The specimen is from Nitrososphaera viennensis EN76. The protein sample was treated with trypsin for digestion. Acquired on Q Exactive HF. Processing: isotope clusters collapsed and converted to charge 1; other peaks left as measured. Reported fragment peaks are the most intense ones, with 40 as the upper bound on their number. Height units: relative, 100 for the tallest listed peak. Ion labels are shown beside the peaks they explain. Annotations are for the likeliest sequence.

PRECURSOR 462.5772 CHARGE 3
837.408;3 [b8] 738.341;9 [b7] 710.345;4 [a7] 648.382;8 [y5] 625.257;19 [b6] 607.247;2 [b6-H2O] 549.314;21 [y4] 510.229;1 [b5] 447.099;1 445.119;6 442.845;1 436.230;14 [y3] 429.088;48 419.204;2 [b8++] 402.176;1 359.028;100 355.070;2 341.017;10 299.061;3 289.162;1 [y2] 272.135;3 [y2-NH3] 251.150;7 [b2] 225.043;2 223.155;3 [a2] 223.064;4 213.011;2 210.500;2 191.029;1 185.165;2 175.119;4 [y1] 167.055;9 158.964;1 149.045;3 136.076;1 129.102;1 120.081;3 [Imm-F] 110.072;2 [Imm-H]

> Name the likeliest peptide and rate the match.
HLSDGDIVIFNR, probability 0.99